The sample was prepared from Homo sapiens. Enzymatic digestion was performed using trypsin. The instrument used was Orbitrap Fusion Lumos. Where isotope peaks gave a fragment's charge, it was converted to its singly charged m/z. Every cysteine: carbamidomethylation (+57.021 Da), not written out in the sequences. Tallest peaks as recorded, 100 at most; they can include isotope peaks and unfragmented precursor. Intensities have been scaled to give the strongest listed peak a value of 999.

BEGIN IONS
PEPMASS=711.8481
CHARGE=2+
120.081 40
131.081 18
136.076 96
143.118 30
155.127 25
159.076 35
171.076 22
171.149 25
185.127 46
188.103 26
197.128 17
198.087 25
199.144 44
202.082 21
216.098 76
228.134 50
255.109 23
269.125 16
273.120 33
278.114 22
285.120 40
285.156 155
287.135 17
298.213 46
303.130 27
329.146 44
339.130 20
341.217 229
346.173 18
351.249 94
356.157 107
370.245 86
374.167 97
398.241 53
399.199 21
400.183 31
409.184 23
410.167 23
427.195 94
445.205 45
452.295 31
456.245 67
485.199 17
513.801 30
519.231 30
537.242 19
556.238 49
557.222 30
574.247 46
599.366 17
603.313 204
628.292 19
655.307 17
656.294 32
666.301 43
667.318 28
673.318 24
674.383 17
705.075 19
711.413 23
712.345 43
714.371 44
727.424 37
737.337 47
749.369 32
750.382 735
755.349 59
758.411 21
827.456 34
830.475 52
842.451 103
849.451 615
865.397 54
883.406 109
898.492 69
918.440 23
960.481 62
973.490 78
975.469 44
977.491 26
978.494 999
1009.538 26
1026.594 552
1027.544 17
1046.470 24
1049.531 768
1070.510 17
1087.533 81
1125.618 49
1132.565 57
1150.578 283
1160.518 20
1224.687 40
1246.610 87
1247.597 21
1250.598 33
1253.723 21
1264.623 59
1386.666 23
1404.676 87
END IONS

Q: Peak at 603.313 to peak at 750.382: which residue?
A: A residue mass of 147.068, that of phenylalanine (F), matches the observed gap of 147.069.

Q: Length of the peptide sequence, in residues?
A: It has 13 residues.

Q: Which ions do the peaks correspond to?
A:
ion	m/z
y1	185.127
y3	341.217
y4	456.245
y5	603.313
y6	750.382
y7	849.451
y8	978.494
y9	1049.531
y10	1150.578
y11	1264.623
b2	159.076
b3	273.120
b4	374.167
b5	445.205
b6	574.247
b7	673.318
y8-18	960.481
y10-18	1132.565
y11-18	1246.610
y11-17	1247.597
b3-18	255.109
b4-18	356.157
b5-18	427.195
b6-18	556.238
b6-17	557.222
b7-18	655.307
b7-17	656.294
a2	131.081
a4	346.173
internal-NT-28	188.103
internal-NT-18	198.087
internal-SN	202.082
internal-NT	216.098
internal-NTA-18	269.125
internal-SNT-18	285.120
internal-NTA	287.135
internal-SNT	303.130
immonium F	120.081

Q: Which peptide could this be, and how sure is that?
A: ASNTAEVFFDGVR(+10) (confidence 0.99)

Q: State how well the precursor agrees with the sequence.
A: The computed m/z is 711.8480; the error is therefore +0.1 ppm.